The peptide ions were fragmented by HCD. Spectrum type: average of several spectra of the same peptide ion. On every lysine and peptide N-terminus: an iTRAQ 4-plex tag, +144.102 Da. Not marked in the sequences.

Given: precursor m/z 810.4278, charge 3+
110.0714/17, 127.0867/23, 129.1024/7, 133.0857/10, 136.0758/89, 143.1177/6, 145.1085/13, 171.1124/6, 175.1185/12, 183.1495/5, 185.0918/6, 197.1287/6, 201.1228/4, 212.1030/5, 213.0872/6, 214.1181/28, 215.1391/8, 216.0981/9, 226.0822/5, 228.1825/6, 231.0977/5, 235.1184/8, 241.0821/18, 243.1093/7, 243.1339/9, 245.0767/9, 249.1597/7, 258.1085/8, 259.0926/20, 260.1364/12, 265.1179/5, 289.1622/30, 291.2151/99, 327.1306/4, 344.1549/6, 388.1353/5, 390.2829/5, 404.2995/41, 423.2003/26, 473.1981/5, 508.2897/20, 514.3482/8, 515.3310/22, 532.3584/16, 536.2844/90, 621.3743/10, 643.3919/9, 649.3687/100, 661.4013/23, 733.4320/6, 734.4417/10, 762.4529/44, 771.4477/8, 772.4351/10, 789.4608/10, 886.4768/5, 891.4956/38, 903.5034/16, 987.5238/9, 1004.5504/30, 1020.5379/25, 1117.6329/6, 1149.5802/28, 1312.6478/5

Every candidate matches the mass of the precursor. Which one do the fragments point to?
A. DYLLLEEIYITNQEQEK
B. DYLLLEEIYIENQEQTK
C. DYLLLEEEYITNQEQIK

Choose C, DYLLLEEEYITNQEQIK. b and y ions matched: 8 for A, 8 for B and 17 for C.

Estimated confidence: very strong
Explained peaks:
291.2151 → y1 +K
404.2995 → y2 +I
532.3584 → y3 +Q
661.4013 → y4 +E
789.4608 → y5 +Q
903.5034 → y6 +N
1004.5504 → y7 +T
1117.6329 → y8 +I
260.1364 → b1 +D
423.2003 → b2 +Y
536.2844 → b3 +L
649.3687 → b4 +L
762.4529 → b5 +L
891.4956 → b6 +E
1020.5379 → b7 +E
1149.5802 → b8 +E
1312.6478 → b9 +Y
514.3482 → y3-H2O
515.3310 → y3-NH3
643.3919 → y4-H2O
771.4477 → y5-H2O
772.4351 → y5-NH3
886.4768 → y6-NH3
987.5238 → y7-NH3
508.2897 → a3
621.3743 → a4
197.1287 → internal IT-H2O
215.1391 → internal IT
216.0981 → internal TN
231.0977 → internal EE-CO
241.0821 → internal EE-H2O
243.1093 → internal NQ
243.1339 → internal LE
258.1085 → internal QE
259.0926 → internal EE
344.1549 → internal TNQ
388.1353 → internal EEE
473.1981 → internal TNQE
136.0758 → Y immonium
145.1085 → cleaved tag